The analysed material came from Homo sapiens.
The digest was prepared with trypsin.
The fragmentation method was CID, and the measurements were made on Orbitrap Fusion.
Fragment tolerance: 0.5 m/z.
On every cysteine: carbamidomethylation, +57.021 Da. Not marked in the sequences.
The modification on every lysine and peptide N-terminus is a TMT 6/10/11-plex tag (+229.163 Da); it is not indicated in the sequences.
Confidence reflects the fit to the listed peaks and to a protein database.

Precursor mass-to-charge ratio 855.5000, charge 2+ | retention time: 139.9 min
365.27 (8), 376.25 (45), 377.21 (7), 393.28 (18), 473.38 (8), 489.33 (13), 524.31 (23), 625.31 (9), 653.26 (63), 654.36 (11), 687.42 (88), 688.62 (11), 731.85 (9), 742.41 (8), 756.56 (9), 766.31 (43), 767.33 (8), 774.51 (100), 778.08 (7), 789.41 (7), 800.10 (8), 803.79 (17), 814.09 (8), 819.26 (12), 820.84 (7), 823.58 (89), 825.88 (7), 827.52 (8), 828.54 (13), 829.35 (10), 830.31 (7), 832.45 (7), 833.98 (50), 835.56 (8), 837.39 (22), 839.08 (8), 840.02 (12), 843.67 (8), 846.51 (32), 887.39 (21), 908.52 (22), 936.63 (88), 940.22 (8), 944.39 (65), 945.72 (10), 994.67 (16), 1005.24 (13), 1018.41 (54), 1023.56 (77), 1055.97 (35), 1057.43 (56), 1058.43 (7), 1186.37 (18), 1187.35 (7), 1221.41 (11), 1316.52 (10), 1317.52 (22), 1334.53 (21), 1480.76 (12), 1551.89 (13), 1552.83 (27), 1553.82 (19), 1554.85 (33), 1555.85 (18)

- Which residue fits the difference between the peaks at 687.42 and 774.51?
  A residue mass of 87.03, that of serine (S), matches the observed gap of 87.09.

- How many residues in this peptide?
  11 residues.

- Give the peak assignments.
  365.27 → a1
376.25 → y1
377.21 → y1 M+1
393.28 → b1
489.33 → y2
524.31 → b2
625.31 → a3
653.26 → b3
654.36 → b3 M+1
687.42 → y4
688.62 → y4 M+1
766.31 → b4
767.33 → b4 M+1
774.51 → y5
823.58 → b5
846.51 → prec-H2O++
887.39 → y6
908.52 → a6
936.63 → b6
944.39 → y7
1023.56 → b7
1057.43 → y8
1058.43 → y8 M+1
1221.41 → b9
1316.52 → b10-H2O
1317.52 → y10
1334.53 → b10

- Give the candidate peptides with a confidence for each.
  1) YMELGISPTIK: 0.99